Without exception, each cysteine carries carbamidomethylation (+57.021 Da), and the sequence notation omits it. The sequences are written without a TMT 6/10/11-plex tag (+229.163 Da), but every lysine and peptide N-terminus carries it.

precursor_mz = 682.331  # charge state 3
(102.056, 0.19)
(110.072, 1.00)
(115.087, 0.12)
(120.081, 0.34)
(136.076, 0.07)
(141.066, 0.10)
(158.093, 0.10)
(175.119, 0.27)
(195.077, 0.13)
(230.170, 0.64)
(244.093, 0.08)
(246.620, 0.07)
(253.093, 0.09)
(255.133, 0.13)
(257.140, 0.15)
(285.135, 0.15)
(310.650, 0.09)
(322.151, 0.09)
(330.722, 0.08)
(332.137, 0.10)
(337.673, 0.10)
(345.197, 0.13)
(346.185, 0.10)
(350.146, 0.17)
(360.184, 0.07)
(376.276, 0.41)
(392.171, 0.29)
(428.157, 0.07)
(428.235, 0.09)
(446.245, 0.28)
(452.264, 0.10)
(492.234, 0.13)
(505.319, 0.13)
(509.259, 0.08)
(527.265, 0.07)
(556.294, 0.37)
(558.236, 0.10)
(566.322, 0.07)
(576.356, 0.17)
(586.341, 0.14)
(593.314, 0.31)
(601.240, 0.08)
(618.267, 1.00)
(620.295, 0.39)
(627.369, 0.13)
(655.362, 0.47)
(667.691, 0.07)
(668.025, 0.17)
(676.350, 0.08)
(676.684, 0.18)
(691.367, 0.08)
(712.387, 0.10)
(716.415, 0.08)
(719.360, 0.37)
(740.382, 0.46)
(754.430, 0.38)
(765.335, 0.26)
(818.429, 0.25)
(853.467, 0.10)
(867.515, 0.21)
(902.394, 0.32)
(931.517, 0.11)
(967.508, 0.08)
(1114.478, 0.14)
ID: DM(ox)QVVLPDHFPECGR 0.99
Monoisotopic mass: 2043.9709 Da; Explained intensity: 63%; Protein's organism: Mus musculus; Precursor neutral mass: 2043.971 Da; Residues whose order the peaks leave open: P7-D8, P11-E12, C13-G14
Peak labels: 102.056 (imm. E) | 110.072 (imm. H) | 120.081 (imm. F) | 158.093 (y1-NH3) | 175.119 (y1) | 230.170 (whole tag) | 253.093 (int. DH) | 257.140 (int. HF-CO) | 285.135 (int. HF) | 345.197 (b1) | 350.146 (int. PDH) | 392.171 (y3) | 428.235 (b2-CH4SO) | 492.234 (b2) | 556.294 (b3-CH4SO) | 601.240 (y5-NH3) | 618.267 (y5) | 620.295 (b3) | 655.362 (b4-CH4SO) | 691.367 (a4) | 719.360 (b4) | 754.430 (b5-CH4SO) | 765.335 (y6) | 818.429 (b5) | 867.515 (b6-CH4SO) | 902.394 (y7) | 931.517 (b6) | 1114.478 (y9)

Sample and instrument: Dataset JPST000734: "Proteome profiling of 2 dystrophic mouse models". The sample was obtained from Mus musculus. Sample details: strain: C57BL/6 background; material: tibialis anterior muscle; health: mixed: healthy and Duchenne muscular dystrophy models; multiplexed genotypes: wild type, mdx, mdx52 (3 mice each); fraction: IEF fraction 41. The proteins underwent trypsin digestion. The peptide ions were fragmented by HCD; the mass spectrometer was Q Exactive.